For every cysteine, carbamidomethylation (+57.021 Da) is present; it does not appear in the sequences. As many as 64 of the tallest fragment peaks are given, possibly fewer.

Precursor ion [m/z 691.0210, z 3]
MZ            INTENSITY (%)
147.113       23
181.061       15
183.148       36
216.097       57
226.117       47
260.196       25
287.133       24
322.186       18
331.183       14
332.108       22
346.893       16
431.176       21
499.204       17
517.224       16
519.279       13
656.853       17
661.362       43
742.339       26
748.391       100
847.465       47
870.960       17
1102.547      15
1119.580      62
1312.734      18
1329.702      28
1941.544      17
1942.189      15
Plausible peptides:
- SQATEPQPIGNTVSPLEFR (0.99)
Explained intensity: 69% | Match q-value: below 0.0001 | Residues whose order the peaks leave open: S1-Q2, T4-E5, P6-Q7, P8-I9, G10-T12, P15-L16, F18-R19
Interpreted peaks:
748.391  y6
1119.580  y10
216.097  b2
226.117  y3^2
847.465  y7
661.362  y5
1329.702  y12
742.339  b7
287.133  b3
322.186  y2
656.853  y12-17^2
499.204  b5-18
517.224  b5
1102.547  y10-17
331.183  y5^2

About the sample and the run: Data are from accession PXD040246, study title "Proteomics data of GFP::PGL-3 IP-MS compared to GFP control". The sample was obtained from Caenorhabditis elegans. Experimental condition: material: embryos; treatment: heat stress (26 °C); extract: GFP-Trap immunoprecipitation. Protease for the digest: trypsin. The instrument in this experiment was Orbitrap Exploris 480; ions were fragmented by HCD.